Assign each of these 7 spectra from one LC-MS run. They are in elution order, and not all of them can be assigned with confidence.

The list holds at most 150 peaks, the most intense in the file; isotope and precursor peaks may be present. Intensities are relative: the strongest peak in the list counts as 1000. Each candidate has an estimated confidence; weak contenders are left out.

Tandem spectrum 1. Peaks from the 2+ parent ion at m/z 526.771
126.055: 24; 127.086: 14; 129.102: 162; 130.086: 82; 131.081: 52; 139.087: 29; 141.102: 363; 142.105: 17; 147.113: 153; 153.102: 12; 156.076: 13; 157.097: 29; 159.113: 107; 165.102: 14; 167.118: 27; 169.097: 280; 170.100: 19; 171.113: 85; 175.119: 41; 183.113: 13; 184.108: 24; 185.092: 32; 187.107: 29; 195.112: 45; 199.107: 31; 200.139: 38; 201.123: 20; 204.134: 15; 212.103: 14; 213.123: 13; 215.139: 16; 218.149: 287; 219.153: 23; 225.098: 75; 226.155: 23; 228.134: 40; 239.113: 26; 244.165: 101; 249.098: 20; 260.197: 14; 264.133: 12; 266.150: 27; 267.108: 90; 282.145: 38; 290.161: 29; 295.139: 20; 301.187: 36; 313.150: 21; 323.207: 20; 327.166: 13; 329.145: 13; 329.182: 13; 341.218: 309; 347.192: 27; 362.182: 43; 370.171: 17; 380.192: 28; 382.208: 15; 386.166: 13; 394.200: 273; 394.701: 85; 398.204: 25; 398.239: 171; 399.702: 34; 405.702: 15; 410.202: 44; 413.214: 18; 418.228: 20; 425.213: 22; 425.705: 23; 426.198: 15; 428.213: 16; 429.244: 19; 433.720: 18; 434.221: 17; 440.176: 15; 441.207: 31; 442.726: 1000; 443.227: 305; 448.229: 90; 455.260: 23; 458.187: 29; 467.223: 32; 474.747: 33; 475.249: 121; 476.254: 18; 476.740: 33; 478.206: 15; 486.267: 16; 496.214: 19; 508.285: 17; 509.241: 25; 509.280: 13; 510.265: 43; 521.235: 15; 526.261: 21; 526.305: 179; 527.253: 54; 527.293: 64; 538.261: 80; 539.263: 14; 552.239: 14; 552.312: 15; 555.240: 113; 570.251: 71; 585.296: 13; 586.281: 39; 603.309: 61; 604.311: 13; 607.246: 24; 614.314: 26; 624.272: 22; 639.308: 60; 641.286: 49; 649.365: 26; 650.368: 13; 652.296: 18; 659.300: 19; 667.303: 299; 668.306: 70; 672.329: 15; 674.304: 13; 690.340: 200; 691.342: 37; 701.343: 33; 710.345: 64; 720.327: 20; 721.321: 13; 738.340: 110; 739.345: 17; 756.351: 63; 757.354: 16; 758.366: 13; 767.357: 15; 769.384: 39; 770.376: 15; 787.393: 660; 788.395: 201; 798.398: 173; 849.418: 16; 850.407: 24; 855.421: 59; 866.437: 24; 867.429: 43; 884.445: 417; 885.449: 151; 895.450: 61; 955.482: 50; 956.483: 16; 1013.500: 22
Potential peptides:
* PAPPSQGAEAK (confidence 0.99)
Fragment assignments:
y9++ 442.73
y8 787.39
y9 884.45
a2 141.10
y9++ 13C 443.23
y2 218.15
b2 169.10
y8++ 394.20
y8 13C 788.40
y7 690.34
y1-H2O 129.10
y1 147.11
y9 13C 885.45
y5 475.25
y8++ 13C 394.70
y1-NH3 130.09
int PPSQGA 538.26
int PSQGAE 570.25
y6 603.31
y10 955.48
int PP 195.11
int PPSQ 410.20
y8-H2O 769.38
y6-NH3 586.28
int PPS 282.15
y2-H2O 200.14
y7 13C 691.34
int PS 185.09
int PPSQG 467.22
int PSQGA 441.21
int PS-CO 157.10
b3 266.15
y3 347.19
int PP-CO 167.12
y9-H2O 866.44
y2 13C 219.15
int PSQ 313.15
y2-NH3 201.12
int PSQ-H2O 295.14
y4 418.23
b2 13C 170.10
y5 13C 476.25
y9-H2O++ 433.72
int PSQG 370.17
a2 13C 142.11
y9-H2O++ 13C 434.22
y10 13C 956.48
y7-H2O 672.33
int PPSQGA 13C 539.26
y3-H2O 329.18
int GAEA 329.15
y6 13C 604.31
y6-H2O 585.30
int QGAE 386.17
int PPS-H2O 264.13

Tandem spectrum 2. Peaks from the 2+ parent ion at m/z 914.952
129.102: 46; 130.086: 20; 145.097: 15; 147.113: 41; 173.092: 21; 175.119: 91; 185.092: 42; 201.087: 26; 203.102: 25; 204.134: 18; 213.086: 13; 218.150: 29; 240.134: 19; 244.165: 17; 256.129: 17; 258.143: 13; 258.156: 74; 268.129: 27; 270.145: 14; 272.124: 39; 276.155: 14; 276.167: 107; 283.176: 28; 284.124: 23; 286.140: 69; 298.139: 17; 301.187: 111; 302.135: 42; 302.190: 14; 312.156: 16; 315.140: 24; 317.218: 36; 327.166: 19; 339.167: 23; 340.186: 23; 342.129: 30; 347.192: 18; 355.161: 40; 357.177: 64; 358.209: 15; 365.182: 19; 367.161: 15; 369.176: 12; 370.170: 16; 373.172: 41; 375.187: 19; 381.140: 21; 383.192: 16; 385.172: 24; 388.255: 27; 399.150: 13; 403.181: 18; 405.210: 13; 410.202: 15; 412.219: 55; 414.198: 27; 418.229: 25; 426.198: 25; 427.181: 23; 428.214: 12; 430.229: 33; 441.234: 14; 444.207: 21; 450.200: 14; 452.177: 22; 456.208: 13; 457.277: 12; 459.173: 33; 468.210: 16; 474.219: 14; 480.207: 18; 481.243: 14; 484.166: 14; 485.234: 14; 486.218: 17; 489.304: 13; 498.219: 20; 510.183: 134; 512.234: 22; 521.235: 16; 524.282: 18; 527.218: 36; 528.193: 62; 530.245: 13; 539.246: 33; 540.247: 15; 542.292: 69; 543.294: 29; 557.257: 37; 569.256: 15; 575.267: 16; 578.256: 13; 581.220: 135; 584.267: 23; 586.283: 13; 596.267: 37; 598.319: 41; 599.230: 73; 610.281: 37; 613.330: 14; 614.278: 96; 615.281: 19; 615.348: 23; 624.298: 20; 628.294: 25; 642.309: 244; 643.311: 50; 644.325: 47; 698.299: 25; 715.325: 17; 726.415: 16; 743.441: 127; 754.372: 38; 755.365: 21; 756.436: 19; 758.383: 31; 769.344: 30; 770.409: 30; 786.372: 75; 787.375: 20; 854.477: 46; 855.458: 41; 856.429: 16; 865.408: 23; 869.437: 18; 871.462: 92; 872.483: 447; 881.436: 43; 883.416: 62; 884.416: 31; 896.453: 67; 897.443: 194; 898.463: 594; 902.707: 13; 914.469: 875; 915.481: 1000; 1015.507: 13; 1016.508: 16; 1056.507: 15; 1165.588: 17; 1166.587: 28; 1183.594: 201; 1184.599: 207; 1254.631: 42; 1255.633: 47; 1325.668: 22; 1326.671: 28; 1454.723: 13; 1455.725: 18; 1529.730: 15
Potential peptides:
* TTTAEAAPATGSKPDEPGK (confidence 0.99)
Fragment assignments:
y6 642.31
y12 13C 1184.60
y12 1183.59
y3 301.19
b3-H2O 286.14
int PATGSK 542.29
y9-H2O 896.45
b4-H2O 357.18
y4-H2O 412.22
y6 13C 643.31
y13 13C 1255.63
y1-H2O 129.10
int TAE 302.14
y13 1254.63
b2-H2O 185.09
int TAEA 373.17
y1 147.11
int AEA 272.12
y16-H2O++ 754.37
b6-H2O 557.26
y4 430.23
y7 770.41
int PDE 342.13
int PATGSK 13C 543.29
y3-H2O 283.18
y14 13C 1326.67
int PATGS 414.20
b2 203.10
b7-H2O 628.29
int EPG 284.12
y14 1325.67
y1-NH3 130.09
y6-H2O 624.30
int PATG 327.17
b4 375.19
int AAP 240.13
a4 347.19
int TTAE 403.18
y15 13C 1455.73
y2 204.13
y12-H2O 1165.59
b5-H2O 486.22
b6 575.27
y10 13C 1016.51
int PAT 270.15
y3 13C 302.19
a3 276.16
y15 1454.72
y10 1015.51
int DEPG 399.15
int SKPD 428.21
int EAAP 369.18

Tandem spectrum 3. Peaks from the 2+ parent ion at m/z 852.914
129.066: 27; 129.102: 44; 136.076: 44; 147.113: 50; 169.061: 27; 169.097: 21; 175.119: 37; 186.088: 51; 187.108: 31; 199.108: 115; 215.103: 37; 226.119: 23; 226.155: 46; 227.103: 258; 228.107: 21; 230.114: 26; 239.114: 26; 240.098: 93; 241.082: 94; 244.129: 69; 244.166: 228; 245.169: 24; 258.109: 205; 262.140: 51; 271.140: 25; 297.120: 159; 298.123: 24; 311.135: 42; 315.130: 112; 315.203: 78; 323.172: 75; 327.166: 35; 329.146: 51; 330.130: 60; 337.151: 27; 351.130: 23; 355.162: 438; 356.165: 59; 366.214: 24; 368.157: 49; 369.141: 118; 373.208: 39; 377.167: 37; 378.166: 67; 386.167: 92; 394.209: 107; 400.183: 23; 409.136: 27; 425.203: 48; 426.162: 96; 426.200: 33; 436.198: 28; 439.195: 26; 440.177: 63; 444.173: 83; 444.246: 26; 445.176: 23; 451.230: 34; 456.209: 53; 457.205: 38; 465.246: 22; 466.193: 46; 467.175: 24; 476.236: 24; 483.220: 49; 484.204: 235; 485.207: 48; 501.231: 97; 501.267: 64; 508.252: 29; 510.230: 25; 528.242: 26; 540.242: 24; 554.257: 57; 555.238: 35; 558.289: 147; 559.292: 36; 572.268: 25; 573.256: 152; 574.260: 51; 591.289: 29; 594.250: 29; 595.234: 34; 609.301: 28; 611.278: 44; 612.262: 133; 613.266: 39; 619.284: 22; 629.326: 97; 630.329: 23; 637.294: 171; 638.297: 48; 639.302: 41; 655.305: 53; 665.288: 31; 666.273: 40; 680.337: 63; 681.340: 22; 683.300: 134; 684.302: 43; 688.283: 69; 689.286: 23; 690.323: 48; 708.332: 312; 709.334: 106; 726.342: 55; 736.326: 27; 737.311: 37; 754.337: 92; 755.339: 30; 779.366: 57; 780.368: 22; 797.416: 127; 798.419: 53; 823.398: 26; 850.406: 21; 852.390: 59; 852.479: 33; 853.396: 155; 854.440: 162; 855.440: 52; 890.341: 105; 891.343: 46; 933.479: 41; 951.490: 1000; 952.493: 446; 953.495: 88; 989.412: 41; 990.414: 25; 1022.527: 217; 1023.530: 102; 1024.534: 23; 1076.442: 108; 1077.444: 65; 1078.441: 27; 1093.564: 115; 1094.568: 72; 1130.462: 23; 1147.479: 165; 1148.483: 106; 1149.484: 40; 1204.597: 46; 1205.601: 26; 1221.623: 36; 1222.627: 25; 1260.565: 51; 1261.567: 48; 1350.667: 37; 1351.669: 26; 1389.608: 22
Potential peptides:
* PEQEQAAPGPAAGGEAPK (confidence 0.99)
Fragment assignments:
y11 951.49
y11 13C 952.49
b3 355.16
b2 227.10
b4 484.20
y2 244.17
y12 1022.53
int EQ 258.11
y6 558.29
b6 683.30
b5 612.26
y9 797.42
y13 1093.56
a2 199.11
int AGGE 315.13
int PGPAA 394.21
y12 13C 1023.53
y7 629.33
int EQ-H2O 240.10
int QEQ 386.17
b7 754.34
y11 13C2 953.50
y3 315.20
int APGP 323.17
y13 13C 1094.57
y5 501.27
b3 13C 356.17
a7 726.34
y9 13C 798.42
a6 655.31
a4 456.21
int EQA 329.15
int AGG 186.09
y1 147.11
int QEQ-H2O 368.16
int PAAGGE 483.22
b4 13C 485.21
y2-H2O 226.16
b4-H2O 466.19
y14-NH3 1204.60
y1-H2O 129.10
b6 13C 684.30
int EQA-H2O 311.14
y11-H2O 933.48
b6-NH3 666.27
b5 13C 613.27
int QEQA 457.21
b7-NH3 737.31
y15 1350.67
y14 1221.62
y6 13C 559.29
a3 327.17
int PGPAAG 451.23
b5-NH3 595.23
b6-H2O 665.29
b7 13C 755.34
b5-H2O 594.25
b3-H2O 337.15
b7-H2O 736.33
int AG 129.07
int EQ-CO 230.11
y14-NH3 13C 1205.60
y4 444.25
y15 13C 1351.67
y14 13C 1222.63
int QAA 271.14
y2 13C 245.17
b4-NH3 467.18
y7 13C 630.33
int APG 226.12
int EQAA 400.18
y12 13C2 1024.53
b2 13C 228.11
int AP 169.10

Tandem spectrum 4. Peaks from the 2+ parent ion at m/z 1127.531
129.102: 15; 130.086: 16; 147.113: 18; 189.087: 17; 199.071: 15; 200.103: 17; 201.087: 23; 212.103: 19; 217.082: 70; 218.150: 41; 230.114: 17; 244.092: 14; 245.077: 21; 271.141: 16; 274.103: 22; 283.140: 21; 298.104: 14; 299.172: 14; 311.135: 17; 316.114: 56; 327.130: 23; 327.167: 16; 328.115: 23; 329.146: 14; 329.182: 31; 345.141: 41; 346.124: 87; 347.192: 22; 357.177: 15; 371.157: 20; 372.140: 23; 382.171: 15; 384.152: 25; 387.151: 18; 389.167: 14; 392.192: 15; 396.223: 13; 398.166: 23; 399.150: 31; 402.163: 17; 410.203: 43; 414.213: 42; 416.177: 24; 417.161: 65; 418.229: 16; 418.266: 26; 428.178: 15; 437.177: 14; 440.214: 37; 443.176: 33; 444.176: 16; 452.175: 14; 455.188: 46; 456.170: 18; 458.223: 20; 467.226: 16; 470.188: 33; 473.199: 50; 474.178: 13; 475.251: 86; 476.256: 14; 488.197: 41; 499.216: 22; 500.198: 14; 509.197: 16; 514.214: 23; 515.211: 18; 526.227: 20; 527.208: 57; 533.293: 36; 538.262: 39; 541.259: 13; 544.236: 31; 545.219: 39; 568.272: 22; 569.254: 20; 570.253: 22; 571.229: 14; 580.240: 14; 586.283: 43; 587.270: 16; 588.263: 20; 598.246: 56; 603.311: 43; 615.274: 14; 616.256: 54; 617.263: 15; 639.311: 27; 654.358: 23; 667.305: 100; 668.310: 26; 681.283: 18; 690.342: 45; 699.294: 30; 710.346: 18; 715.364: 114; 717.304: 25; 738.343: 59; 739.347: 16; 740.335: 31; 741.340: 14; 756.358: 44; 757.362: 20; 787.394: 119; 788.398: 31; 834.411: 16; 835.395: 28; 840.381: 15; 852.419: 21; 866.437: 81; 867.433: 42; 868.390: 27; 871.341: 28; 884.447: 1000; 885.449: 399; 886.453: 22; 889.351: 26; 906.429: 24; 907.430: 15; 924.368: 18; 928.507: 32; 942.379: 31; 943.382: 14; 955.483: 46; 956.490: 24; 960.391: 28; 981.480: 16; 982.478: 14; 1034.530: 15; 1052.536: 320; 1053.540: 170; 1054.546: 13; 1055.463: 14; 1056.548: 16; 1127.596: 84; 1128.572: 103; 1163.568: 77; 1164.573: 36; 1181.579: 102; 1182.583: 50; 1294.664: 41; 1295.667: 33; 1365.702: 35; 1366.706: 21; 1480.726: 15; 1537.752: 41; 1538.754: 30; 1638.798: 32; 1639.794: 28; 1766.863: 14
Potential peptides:
* TDEAAGATGDAIEPAPPSQGAEAK (confidence 0.99)
Fragment assignments:
y9 884.45
y9 13C 885.45
y11 1052.54
y11 13C 1053.54
y8 787.39
y12 1181.58
b3 346.12
y5 475.25
y9-H2O 866.44
y12-H2O 1163.57
b2 217.08
b4 417.16
b6-H2O 527.21
b7-H2O 598.25
int DEA 316.11
b7 616.26
y12 13C 1182.58
y10 955.48
y7 690.34
y6-NH3 586.28
int PPSQ 410.20
y6 603.31
y9-H2O 13C 867.43
y2 218.15
y13 1294.66
y16 1537.75
int ATGD 345.14
b5 488.20
b6 545.22
int PPSQGA 538.26
y12-H2O 13C 1164.57
y14 1365.70
b5-H2O 470.19
y13 13C 1295.67
y17 1638.80
y8 13C 788.40
y3-H2O 329.18
b11-H2O 942.38
b4-H2O 399.15
b8-H2O 699.29
y16 13C 1538.75
b10-H2O 871.34
b11 960.39
y17 13C 1639.79
b10 889.35
b8 717.30
y10 13C 956.49
b3-H2O 328.12
int EA 201.09
int TGD 274.10
y9 13C2 886.45
int PSQGAE 570.25
y3 347.19
y14 13C 1366.71
int DE 245.08
a7 588.26
y5-NH3 458.22
int GAT-H2O 212.10
int DEAA 387.15
y1 147.11
a2 189.09
int GAT 230.11
int AAG 200.10
int PPSQG 467.23
int AAGA 271.14
y4 418.23
y1-NH3 130.09
b2-H2O 199.07
y11-H2O 1034.53
int GDAI 357.18
y1-H2O 129.10
b7 13C 617.26
y15 1480.73
a4 389.17
y19 1766.86
b11-H2O 13C 943.38
int DEA-H2O 298.10
int EAAG 329.15
y5 13C 476.26
b12-H2O 1055.46
int GDA 244.09
y11 13C2 1054.55

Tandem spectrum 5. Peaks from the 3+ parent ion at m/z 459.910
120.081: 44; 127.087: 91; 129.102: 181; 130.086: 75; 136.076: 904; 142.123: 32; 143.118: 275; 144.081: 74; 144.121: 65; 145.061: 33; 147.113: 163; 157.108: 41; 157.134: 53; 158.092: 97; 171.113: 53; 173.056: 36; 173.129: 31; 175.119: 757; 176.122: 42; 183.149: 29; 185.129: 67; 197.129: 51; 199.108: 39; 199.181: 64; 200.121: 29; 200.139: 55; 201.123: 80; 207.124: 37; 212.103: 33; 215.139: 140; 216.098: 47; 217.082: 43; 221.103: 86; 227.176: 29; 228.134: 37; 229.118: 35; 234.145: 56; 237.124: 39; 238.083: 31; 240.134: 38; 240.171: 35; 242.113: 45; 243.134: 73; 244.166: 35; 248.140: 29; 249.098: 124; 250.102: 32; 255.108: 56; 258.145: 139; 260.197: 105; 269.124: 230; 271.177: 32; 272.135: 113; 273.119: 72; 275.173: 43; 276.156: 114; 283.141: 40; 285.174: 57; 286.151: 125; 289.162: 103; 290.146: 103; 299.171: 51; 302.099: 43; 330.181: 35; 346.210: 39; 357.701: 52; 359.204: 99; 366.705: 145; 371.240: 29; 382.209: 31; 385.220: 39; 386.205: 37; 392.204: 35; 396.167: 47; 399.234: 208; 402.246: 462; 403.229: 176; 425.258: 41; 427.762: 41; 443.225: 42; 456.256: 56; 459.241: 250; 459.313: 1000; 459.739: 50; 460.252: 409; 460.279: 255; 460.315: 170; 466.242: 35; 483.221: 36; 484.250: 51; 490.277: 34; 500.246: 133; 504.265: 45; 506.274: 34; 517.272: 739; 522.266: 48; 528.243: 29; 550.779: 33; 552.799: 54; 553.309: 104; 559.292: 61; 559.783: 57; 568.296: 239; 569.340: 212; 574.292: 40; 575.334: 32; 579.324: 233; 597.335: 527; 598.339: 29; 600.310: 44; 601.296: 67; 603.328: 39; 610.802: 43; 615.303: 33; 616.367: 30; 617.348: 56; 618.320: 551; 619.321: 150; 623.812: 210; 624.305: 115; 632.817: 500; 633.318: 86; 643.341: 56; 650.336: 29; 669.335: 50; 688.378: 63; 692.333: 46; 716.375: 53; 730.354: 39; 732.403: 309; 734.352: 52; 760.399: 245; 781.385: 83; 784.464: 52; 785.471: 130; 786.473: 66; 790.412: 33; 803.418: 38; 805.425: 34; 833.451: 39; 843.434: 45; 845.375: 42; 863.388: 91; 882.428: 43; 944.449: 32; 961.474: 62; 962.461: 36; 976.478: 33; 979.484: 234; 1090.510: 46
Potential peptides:
* IERPTYTNLN(deam)R (confidence 0.60)
* IERPTYTN(deam)LNR (confidence 0.35)
Fragment assignments (first sequence):
immonium Y 136.08
y1 175.12
y4 517.27
y5 618.32
b5 597.34
y10++ 632.82
a6 732.40
b6 760.40
y9++ 568.30
y8 979.48
b5-H2O 579.32
a5 569.34
y10-H2O++ 623.81
b3 399.23
y3 403.23
y5 13C 619.32
a2 215.14
y4-NH3 500.25
int ER 286.15
y10-NH3++ 624.31
y2-H2O 272.14
y2 290.15
y1-NH3 158.09
y10++ 13C 633.32
y6 781.39
int LN(deam)-CO 201.12
b2 243.13
y2-NH3 273.12
y5-NH3 601.30
y8-H2O 961.47
y9-H2O++ 559.29
y9-NH3++ 559.78
int NL-CO 200.14
int PT-CO 171.11
b5++ 299.17
int ERPT 484.25
int TN 216.10
b7-H2O 843.43
y5-H2O 600.31
y7 882.43
y1 13C 176.12
y1-H2O 157.11
int PT 199.11
y3-H2O 385.22
b4-NH3++ 240.13
y3-NH3 386.21
int NL 228.13
y8-NH3 962.46
int LN(deam) 229.12
b3-NH3 382.21
b3++ 200.12
b5 13C 598.34
a3 371.24

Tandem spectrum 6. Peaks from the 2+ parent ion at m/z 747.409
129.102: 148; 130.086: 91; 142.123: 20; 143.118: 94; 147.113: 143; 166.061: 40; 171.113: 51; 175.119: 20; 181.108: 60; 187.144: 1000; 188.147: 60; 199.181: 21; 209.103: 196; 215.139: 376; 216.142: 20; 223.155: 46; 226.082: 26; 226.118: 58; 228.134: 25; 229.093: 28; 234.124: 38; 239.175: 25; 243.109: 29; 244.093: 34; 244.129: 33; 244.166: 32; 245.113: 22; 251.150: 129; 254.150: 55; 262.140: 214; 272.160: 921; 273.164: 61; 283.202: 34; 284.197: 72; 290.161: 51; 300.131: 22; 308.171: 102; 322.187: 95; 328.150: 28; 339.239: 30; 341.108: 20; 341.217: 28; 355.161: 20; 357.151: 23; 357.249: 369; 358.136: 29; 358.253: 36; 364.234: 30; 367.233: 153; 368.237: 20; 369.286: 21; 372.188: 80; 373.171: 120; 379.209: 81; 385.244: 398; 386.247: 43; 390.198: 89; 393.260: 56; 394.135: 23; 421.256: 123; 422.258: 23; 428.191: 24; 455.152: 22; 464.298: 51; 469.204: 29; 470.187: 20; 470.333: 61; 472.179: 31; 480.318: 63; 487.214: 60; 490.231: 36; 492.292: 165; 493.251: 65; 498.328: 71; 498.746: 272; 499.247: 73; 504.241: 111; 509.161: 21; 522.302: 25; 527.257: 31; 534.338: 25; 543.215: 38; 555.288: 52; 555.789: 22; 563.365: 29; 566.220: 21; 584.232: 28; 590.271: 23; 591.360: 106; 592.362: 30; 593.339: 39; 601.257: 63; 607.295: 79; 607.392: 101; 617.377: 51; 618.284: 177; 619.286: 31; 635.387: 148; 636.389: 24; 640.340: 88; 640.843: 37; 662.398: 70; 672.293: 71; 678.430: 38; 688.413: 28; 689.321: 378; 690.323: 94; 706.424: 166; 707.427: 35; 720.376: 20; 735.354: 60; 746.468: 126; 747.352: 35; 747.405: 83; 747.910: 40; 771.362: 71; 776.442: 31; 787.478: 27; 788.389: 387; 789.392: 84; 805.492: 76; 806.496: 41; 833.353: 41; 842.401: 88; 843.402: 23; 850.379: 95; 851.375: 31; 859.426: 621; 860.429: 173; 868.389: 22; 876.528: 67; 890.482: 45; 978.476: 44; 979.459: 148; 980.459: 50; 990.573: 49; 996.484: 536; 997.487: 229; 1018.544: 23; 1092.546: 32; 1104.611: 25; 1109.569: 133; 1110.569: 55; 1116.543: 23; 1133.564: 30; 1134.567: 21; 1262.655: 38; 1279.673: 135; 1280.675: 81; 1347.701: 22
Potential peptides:
* TIGLIHAVANNQDK (confidence 0.99)
Fragment assignments:
a2 187.14
b3 272.16
y8 859.43
y9 996.48
b4 385.24
y7 788.39
y6 689.32
b2 215.14
a4 357.25
y9++ 498.75
y9 13C 997.49
y2 262.14
int HA 209.10
y5 618.28
y8 13C 860.43
b7 706.42
b4-H2O 367.23
b6 635.39
y1-H2O 129.10
y9-NH3 979.46
y1 147.11
y12 1279.67
y10 1109.57
int IH 251.15
int GLIH 421.26
y3-NH3 373.17
y4 504.24
int HAV 308.17
a6 607.39
int IHA 322.19
int IG-CO 143.12
y6 13C 690.32
y1-NH3 130.09
y3 390.20
y12++ 640.34
y8-NH3 842.40
y7 13C 789.39
precursor++ 747.41
int HAVA 379.21
y12 13C 1280.68
y3-H2O 372.19
b8 805.49
y9++ 13C 499.25
int IGL 284.20
b5 498.33
y7-NH3 771.36
y6-NH3 672.29
b9 876.53
y5-NH3 601.26
b5-H2O 480.32
a5 470.33
b3 13C 273.16
y4-NH3 487.21
int HA-CO 181.11
a2 13C 188.15
y10 13C 1110.57
b3-H2O 254.15
y10++ 555.29
int IG 171.11
b6-H2O 617.38
y9-NH3 13C 980.46
b10 990.57
int IH-CO 223.16
y9-H2O 978.48
b4 13C 386.25
b8 13C 806.50
precursor++ 13C 747.91
y12-NH3 1262.66
a7 678.43
y12++ 13C 640.84
a4 13C 358.25
y9-NH3++ 490.23
b7 13C 707.43
int QD 244.09
y2-H2O 244.13
y10-NH3 1092.55
a3 244.17
int NNQD 472.18
y5 13C 619.29
int LIH 364.23
int NQD 358.14
int NQ 243.11
b7-H2O 688.41
int NN 229.09
b8-H2O 787.48
b11 1104.61
b6 13C 636.39
int ANNQ 428.19
y8-NH3 13C 843.40
int NNQ 357.15
int GLIH 13C 422.26
int ANN 300.13
y10++ 13C 555.79
y2-NH3 245.11
b13 1347.70
b4-H2O 13C 368.24
b2 13C 216.14

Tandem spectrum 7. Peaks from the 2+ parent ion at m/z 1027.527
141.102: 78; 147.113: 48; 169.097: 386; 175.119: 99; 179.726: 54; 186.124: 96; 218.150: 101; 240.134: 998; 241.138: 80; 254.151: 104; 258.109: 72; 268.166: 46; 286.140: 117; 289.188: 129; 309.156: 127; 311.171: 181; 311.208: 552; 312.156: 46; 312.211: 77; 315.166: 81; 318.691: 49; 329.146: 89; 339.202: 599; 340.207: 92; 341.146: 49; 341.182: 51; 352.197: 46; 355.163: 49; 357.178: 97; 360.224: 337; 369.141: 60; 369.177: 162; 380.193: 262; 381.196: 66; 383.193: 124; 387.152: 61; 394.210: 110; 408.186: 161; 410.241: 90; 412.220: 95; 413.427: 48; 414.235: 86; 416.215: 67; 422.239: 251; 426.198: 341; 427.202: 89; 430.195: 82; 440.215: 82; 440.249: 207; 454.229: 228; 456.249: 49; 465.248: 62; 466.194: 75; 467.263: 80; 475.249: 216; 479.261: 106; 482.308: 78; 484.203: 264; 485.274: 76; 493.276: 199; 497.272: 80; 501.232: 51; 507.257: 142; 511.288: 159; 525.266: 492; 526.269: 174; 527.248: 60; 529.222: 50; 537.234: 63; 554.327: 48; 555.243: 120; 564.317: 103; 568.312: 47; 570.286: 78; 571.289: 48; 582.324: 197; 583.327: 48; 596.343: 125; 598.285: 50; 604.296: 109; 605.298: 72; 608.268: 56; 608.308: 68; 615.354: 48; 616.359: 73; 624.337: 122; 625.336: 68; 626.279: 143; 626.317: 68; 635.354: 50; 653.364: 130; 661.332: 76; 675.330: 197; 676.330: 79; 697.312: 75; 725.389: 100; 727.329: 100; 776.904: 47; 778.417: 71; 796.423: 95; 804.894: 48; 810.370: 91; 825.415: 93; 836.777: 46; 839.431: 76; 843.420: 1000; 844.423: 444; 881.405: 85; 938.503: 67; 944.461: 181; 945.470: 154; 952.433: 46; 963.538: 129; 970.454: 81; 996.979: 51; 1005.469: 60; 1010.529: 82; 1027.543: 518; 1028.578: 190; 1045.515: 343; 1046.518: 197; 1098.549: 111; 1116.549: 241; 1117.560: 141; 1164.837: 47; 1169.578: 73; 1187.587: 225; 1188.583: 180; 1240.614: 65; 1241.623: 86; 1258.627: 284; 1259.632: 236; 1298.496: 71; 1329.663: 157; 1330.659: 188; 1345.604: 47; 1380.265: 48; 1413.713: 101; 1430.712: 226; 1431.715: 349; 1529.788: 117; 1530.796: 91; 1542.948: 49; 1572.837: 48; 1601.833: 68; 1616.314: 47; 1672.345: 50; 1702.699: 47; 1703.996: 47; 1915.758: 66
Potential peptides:
* ADVPAAVTAAAATTPAAEDAAAK (confidence 0.99)
Fragment assignments:
y9 843.42
int PAA 240.13
int VPAA 339.20
b6 525.27
y9 13C 844.42
y16 13C 1431.72
y11 1045.52
y4 360.22
y14 1258.63
int PAAED 484.20
y12 1116.55
y14 13C 1259.63
b5 454.23
y16 1430.71
y13 1187.59
y5 475.25
int PAAVT 440.25
y11 13C 1046.52
y7 675.33
y15 13C 1330.66
y10 944.46
y13 13C 1188.58
b6 13C 526.27
int PAAE 369.18
int PAAVTA 511.29
y15 1329.66
y10 13C 945.47
b6-H2O 507.26
y12 13C 1117.56
y3 289.19
a7 596.34
b4 383.19
b7 624.34
int PAAEDA 555.24
y17 1529.79
b3 286.14
y12-H2O 1098.55
y6 604.30
y2 218.15
b8 725.39
b9 796.42
y9-H2O 825.42
int VPAA 13C 340.21
y17 13C 1530.80
int DAAA 329.15
y14-H2O 13C 1241.62
int TAAA 315.17
a6 497.27
int PAA 13C 241.14
y7 13C 676.33
y13-H2O 1169.58
int DAA 258.11
y6 13C 605.30
b9-H2O 778.42
b7 13C 625.34
b11 938.50
y14-H2O 1240.61
int AAED 387.15
int TPAA 341.18
y1 147.11
int VPA 268.17
int DVP 312.16

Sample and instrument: The specimen is from Homo sapiens. Sample conditions: clinical group: histologically normal; time: fetal; material: brain; extract: basic reversed-phase peptide fractionation; method: basic reversed-phase fractionation, LTQ Orbitrap Elite; fraction: 16. Spectra were acquired by HCD fragmentation.